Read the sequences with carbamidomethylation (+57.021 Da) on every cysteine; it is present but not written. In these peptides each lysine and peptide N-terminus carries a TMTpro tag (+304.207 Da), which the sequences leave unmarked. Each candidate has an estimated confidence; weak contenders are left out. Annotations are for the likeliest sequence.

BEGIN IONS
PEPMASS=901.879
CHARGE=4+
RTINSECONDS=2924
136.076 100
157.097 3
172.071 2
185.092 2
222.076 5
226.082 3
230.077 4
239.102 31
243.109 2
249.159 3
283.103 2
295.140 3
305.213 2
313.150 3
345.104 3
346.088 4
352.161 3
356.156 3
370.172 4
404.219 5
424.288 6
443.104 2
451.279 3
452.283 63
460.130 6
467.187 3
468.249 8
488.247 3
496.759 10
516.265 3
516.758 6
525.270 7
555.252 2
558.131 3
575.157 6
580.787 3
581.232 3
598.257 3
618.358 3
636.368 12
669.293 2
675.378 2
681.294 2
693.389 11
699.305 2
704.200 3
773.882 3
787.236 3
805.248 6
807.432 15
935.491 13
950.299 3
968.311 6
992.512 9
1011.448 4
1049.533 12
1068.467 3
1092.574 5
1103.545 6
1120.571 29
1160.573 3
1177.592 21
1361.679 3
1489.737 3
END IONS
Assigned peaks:
239.102 → y2
452.283 → b1
636.368 → b3
693.389 → b4
807.432 → b5
935.491 → b6
992.512 → b7
1049.533 → b8
1120.571 → b9
1177.592 → b10
1361.679 → b12
1489.737 → b13
618.358 → b3-H2O
675.378 → b4-H2O
1103.545 → b9-NH3
1160.573 → b10-NH3
424.288 → a1
1092.574 → a9
157.097 → internal-PS-CO
172.071 → internal-GN
185.092 → internal-PS
230.077 → internal-DN
243.109 → internal-NQ
295.140 → internal-PSQ-H2O
313.150 → internal-PSQ
345.104 → internal-DND
346.088 → internal-DDD
356.156 → internal-PSGN
370.172 → internal-GPSQ
460.130 → internal-DNDD
136.076 → Imm-Y
305.213 → tag ion
Rank 1: FPSGNQGGAGPSQGSGGGTGGS(ph)VYTEDNDDDLYG 30% or FPSGNQGGAGPSQGS(ph)GGGTGGSVYTEDNDDDLYG 20% or FPSGNQGGAGPSQGSGGGTGGSVYT(ph)EDNDDDLYG 15% or FPSGNQGGAGPSQGSGGGT(ph)GGSVYTEDNDDDLYG 15%
Observed mass: 3603.487 Da

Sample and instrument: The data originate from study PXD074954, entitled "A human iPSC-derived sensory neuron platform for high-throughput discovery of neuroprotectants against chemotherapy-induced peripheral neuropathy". In terms of species, the sample is from Homo sapiens. The sample: run type: fraction series; extract: Fe-NTA phosphopeptide enrichment; fraction: 2. The digest was prepared with trypsin. For these measurements the instrument was Orbitrap Ascend and fragmentation was done by HCD.